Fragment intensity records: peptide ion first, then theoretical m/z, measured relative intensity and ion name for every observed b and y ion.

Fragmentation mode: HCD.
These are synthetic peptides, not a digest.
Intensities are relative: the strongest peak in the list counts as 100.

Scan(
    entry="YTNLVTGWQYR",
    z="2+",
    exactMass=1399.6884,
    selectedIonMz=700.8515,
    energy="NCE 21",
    mz=[175.119, 265.118, 338.182, 379.161, 466.241, 492.245, 568.796, 591.314, 619.320, 652.320, 692.361, 709.342, 749.383, 810.389, 909.458, 935.462, 1022.542, 1063.521, 1136.585, 1226.584, 1237.632],
    int=[3.0, 12.0, 6.0, 18.0, 8.0, 29.0, 7.0, 30.0, 3.0, 8.0, 29.0, 37.0, 2.0, 100.0, 58.0, 2.0, 11.0, 3.0, 17.0, 1.0, 2.0],
    label=["y1", "b2", "y2", "b3", "y3", "b4", "y9 2+", "b5", "y10 2+", "y4", "b6", "y5", "b7", "y6", "y7", "b8", "y8", "b9", "y9", "b10", "y10"]
)

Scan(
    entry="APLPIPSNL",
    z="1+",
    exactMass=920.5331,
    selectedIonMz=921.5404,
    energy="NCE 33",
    mz=[169.097, 246.145, 282.181, 333.177, 379.234, 430.230, 492.318, 543.314, 640.366, 753.451],
    int=[12.0, 11.0, 22.0, 6.0, 30.0, 100.0, 20.0, 3.0, 17.0, 2.0],
    label=["b2", "y2", "b3", "y3", "b4", "y4", "b5", "y5", "y6", "y7"]
)

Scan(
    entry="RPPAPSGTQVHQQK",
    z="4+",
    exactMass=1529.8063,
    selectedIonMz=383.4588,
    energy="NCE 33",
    mz=[147.113, 176.111, 254.161, 270.648, 275.171, 351.214, 370.528, 403.230, 422.251, 434.735, 463.246, 506.762, 540.289, 555.289, 639.357, 767.416, 868.464, 925.485, 1012.517],
    int=[7.0, 3.0, 100.0, 2.0, 3.0, 4.0, 6.0, 6.0, 49.0, 4.0, 5.0, 11.0, 23.0, 5.0, 11.0, 4.0, 2.0, 4.0, 6.0],
    label=["y1", "b3 2+", "b2", "y4 2+", "y2", "b3", "y10 3+", "y3", "b4", "y7 2+", "y8 2+", "y9 2+", "y4", "y10 2+", "y5", "y6", "y7", "y8", "y9"]
)

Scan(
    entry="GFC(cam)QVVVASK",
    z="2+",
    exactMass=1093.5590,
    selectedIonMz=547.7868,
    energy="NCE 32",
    mz=[147.113, 205.097, 234.145, 305.182, 365.128, 404.250, 445.742, 493.186, 503.319, 519.276, 592.255, 602.387, 691.323, 730.446, 890.476],
    int=[25.0, 47.0, 64.0, 99.0, 37.0, 91.0, 68.0, 6.0, 97.0, 4.0, 10.0, 100.0, 5.0, 65.0, 78.0],
    label=["y1", "b2", "y2", "y3", "b3", "y4", "y8 2+", "b4", "y5", "y9 2+", "b5", "y6", "b6", "y7", "y8"]
)

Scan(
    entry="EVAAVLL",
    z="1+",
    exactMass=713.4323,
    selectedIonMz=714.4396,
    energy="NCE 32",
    mz=[229.118, 245.186, 300.155, 371.193, 470.261],
    int=[13.0, 12.0, 43.0, 100.0, 31.0],
    label=["b2", "y2", "b3", "b4", "b5"]
)

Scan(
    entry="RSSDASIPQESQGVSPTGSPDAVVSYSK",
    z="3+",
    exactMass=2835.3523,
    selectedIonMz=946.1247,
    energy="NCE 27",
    mz=[199.108, 234.145, 397.208, 446.199, 483.251, 484.240, 517.237, 536.257, 579.773, 583.309, 604.269, 643.802, 654.328, 672.313, 682.377, 697.844, 717.353, 721.847, 753.414, 765.363, 883.434, 942.464, 965.494, 1052.526, 1060.511, 1071.506, 1109.547, 1158.539, 1210.595, 1286.597, 1307.648, 1343.619, 1394.680, 1442.687, 1529.719, 1550.770],
    int=[2.0, 5.0, 3.0, 3.0, 2.0, 11.0, 3.0, 2.0, 1.0, 9.0, 6.0, 1.0, 25.0, 22.0, 3.0, 17.0, 100.0, 4.0, 4.0, 4.0, 1.0, 4.0, 15.0, 6.0, 19.0, 7.0, 8.0, 4.0, 4.0, 4.0, 30.0, 4.0, 24.0, 10.0, 7.0, 3.0],
    label=["y3 2+", "y2", "y3", "b4", "y9 2+", "y4", "b5", "b10 2+", "b11 2+", "y5", "b6", "b12 2+", "y13 2+", "b13 2+", "y6", "y14 2+", "b7", "b14 2+", "y7", "b15 2+", "y18 2+", "b9", "y9", "y10", "y21 2+", "b10", "y11", "b11", "y12", "b12", "y13", "b13", "y14", "b14", "b15", "y16"]
)

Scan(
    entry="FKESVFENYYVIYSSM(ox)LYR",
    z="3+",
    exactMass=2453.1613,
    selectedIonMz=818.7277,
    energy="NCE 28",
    mz=[175.119, 276.171, 338.182, 386.687, 405.213, 451.266, 468.218, 491.237, 524.760, 572.769, 591.314, 598.302, 654.301, 685.334, 703.835, 737.358, 738.382, 760.377, 772.366, 867.425, 885.425, 935.429, 981.468, 1048.513, 1144.531, 1147.582, 1307.594, 1310.645, 1406.663, 1519.747],
    int=[11.0, 7.0, 12.0, 2.0, 3.0, 6.0, 6.0, 2.0, 3.0, 5.0, 6.0, 7.0, 4.0, 29.0, 4.0, 2.0, 5.0, 1.0, 69.0, 5.0, 2.0, 100.0, 9.0, 58.0, 18.0, 26.0, 22.0, 5.0, 26.0, 8.0],
    label=["y1", "b2", "y2", "y6 2+", "b3", "y3", "y7 2+", "b8 2+", "y8 2+", "b9 2+", "b5", "y4", "b10 2+", "y5", "b11 2+", "y11 2+", "b6", "b12 2+", "y6", "b7", "b14 2+", "y7", "b8", "y8", "b9", "y9", "b10", "y10", "b11", "b12"]
)

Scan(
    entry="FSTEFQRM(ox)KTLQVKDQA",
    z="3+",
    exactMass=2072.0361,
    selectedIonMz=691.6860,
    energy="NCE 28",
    mz=[218.114, 235.108, 461.235, 560.304, 636.806, 693.348, 757.377, 801.446, 804.930, 806.911, 869.451, 870.959, 902.494, 919.975, 928.472, 963.491],
    int=[30.0, 40.0, 30.0, 30.0, 50.0, 20.0, 20.0, 30.0, 30.0, 40.0, 30.0, 50.0, 20.0, 100.0, 60.0, 50.0],
    label=["y2", "b2", "y4", "y5", "b10 2+", "b11 2+", "b12 2+", "y7", "y13 2+", "b13 2+", "y14 2+", "b14 2+", "y8", "y15 2+", "b15 2+", "y16 2+"]
)

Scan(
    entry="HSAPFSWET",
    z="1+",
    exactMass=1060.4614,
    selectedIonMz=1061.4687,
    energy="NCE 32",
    mz=[225.098, 249.108, 296.135, 393.188, 435.187, 540.257, 627.289, 669.288, 766.341, 813.368, 837.378, 924.410, 942.410],
    int=[98.0, 11.0, 80.0, 6.0, 11.0, 30.0, 25.0, 4.0, 100.0, 22.0, 31.0, 20.0, 35.0],
    label=["b2", "y2", "b3", "b4", "y3", "b5", "b6", "y5", "y6", "b7", "y7", "y8", "b8"]
)

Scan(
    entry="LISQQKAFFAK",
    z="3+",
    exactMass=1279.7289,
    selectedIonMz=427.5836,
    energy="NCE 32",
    mz=[147.113, 183.113, 218.150, 227.175, 365.218, 512.287, 527.788, 583.324, 584.330, 711.419, 839.477, 1054.568],
    int=[77.0, 6.0, 53.0, 16.0, 36.0, 33.0, 100.0, 56.0, 38.0, 45.0, 39.0, 6.0],
    label=["y1", "y3 2+", "y2", "b2", "y3", "y4", "y9 2+", "y5", "y10 2+", "y6", "y7", "y9"]
)

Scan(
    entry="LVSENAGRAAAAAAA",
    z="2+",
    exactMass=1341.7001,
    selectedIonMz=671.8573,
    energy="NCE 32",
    mz=[161.092, 213.160, 232.129, 300.192, 303.166, 449.741, 485.259, 520.778, 556.296, 671.336, 729.400, 800.437, 827.437, 898.474, 914.480, 969.511, 1040.548, 1043.523, 1111.585, 1130.555, 1182.623],
    int=[63.0, 81.0, 12.0, 10.0, 5.0, 34.0, 58.0, 89.0, 45.0, 79.0, 23.0, 17.0, 9.0, 11.0, 32.0, 31.0, 41.0, 16.0, 53.0, 100.0, 40.0],
    label=["y2", "b2", "y3", "b3", "y4", "b9 2+", "b10 2+", "b11 2+", "b12 2+", "b7", "y9", "y10", "b8", "b9", "y11", "b10", "b11", "y12", "b12", "y13", "b13"]
)

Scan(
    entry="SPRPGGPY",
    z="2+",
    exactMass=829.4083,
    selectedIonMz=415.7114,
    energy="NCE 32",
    mz=[185.092, 276.648, 279.134, 325.174, 336.155, 341.193, 372.195, 490.230, 495.267, 552.289, 646.331, 743.383],
    int=[1.0, 5.0, 22.0, 8.0, 3.0, 9.0, 3.0, 7.0, 5.0, 100.0, 9.0, 6.0],
    label=["b2", "b6 2+", "y2", "b7 2+", "y3", "b3", "y7 2+", "y5", "b5", "b6", "y6", "y7"]
)